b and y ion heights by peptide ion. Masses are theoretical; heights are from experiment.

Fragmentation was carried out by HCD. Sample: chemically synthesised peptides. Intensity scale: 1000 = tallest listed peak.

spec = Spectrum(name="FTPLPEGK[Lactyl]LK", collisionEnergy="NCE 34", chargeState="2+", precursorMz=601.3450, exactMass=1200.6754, ms2={147.113: (89, "y1"), 249.123: (83, "b2"), 260.197: (37, "y2"), 346.176: (14, "b3"), 372.219: (254, "y6++"), 428.761: (18, "y7++"), 460.313: (20, "y3"), 477.287: (23, "y8++"), 517.334: (115, "y4"), 646.377: (46, "y5"), 743.430: (1000, "y6"), 856.514: (55, "y7"), 953.567: (256, "y8")})

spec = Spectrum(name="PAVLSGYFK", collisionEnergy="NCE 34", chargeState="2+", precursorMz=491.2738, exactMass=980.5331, ms2={147.113: (212, "y1"), 169.097: (1000, "b2"), 268.166: (337, "b3"), 294.181: (411, "y2"), 381.250: (37, "b4"), 457.245: (121, "y3"), 514.266: (198, "y4"), 525.303: (22, "b6"), 601.298: (492, "y5"), 688.366: (12, "b7"), 714.382: (528, "y6"), 813.451: (512, "y7"), 884.488: (565, "y8")})

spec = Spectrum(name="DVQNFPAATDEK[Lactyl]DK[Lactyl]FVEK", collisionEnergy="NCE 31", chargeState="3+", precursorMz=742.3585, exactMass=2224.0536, ms2={147.113: (649, "y1"), 188.116: (63, "y3++"), 215.103: (434, "b2"), 276.155: (671, "y2"), 343.161: (403, "b3"), 375.224: (474, "y3"), 457.204: (393, "b4"), 522.292: (1000, "y4"), 604.273: (709, "b5"), 722.408: (225, "y5"), 727.357: (239, "y11++"), 752.334: (58, "b13++"), 772.362: (72, "b7"), 811.401: (417, "y13++"), 837.435: (746, "y6"), 1037.551: (839, "y7"), 1166.594: (165, "y8"), 1281.621: (236, "y9"), 1382.669: (181, "y10"), 1453.706: (120, "y11"), 1524.743: (206, "y12"), 1621.796: (242, "y13")})

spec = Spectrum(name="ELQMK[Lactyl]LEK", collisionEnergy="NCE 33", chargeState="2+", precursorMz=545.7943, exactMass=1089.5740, ms2={147.113: (920, "y1"), 243.134: (612, "b2"), 276.155: (888, "y2"), 371.193: (1000, "b3"), 389.239: (905, "y3"), 589.356: (729, "y4"), 848.455: (325, "y6")})

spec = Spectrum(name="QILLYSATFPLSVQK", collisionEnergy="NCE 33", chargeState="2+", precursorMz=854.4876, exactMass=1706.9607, ms2={147.113: (103, "y1"), 242.150: (17, "b2"), 275.171: (140, "y2"), 355.234: (13, "b3"), 374.240: (127, "y3"), 460.266: (8, "y8++"), 461.272: (294, "y4"), 574.356: (25, "y5"), 671.409: (1000, "y6"), 790.458: (12, "y14++"), 818.477: (332, "y7"), 919.525: (363, "y8"), 990.562: (288, "y9"), 1077.594: (763, "y10"), 1240.657: (468, "y11"), 1353.741: (20, "y12")})

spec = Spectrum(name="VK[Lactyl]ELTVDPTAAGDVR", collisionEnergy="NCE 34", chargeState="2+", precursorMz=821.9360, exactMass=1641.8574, ms2={175.119: (287, "y1"), 274.187: (328, "y2"), 300.192: (394, "b2"), 429.234: (288, "b3"), 517.273: (31, "y5"), 542.318: (26, "b4"), 588.310: (21, "y6"), 672.344: (38, "y13++"), 689.358: (17, "y7"), 786.410: (1000, "y8"), 901.437: (244, "y9"), 1000.506: (191, "y10"), 1101.553: (259, "y11"), 1214.638: (197, "y12"), 1343.680: (232, "y13")})

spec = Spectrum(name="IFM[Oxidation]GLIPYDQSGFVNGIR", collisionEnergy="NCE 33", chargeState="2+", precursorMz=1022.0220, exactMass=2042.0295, ms2={175.119: (51, "y1"), 261.160: (35, "b2"), 288.203: (14, "y2"), 345.224: (34, "y3"), 408.195: (57, "b3"), 459.267: (39, "y4"), 465.217: (249, "b4"), 578.301: (140, "b5"), 676.833: (21, "y12++"), 705.404: (14, "y6"), 762.426: (25, "y7"), 788.438: (15, "b7"), 849.458: (27, "y8"), 977.516: (163, "y9"), 1092.543: (62, "y10"), 1255.607: (30, "y11"), 1352.659: (1000, "y12"), 1465.743: (128, "y13"), 1578.828: (18, "y14"), 1635.849: (31, "y15")})

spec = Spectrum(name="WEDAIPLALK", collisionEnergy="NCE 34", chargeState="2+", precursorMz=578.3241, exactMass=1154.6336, ms2={147.113: (496, "y1"), 260.197: (169, "y2"), 316.129: (118, "b2"), 331.234: (210, "y3"), 541.371: (1000, "y5"), 654.455: (176, "y6"), 725.492: (109, "y7"), 840.519: (494, "y8"), 969.562: (243, "y9")})

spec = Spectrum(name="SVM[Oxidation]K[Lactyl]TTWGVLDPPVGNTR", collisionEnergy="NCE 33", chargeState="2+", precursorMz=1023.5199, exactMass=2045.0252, ms2={175.119: (61, "y1"), 187.108: (16, "b2"), 334.143: (42, "b3"), 447.231: (62, "y4"), 534.259: (20, "b4"), 635.307: (15, "b5"), 643.352: (28, "y6"), 740.405: (1000, "y7"), 855.432: (38, "y8"), 936.464: (11, "b17++"), 968.516: (19, "y9"), 1124.606: (62, "y11"), 1310.685: (39, "y12"), 1411.733: (43, "y13"), 1512.781: (30, "y14")})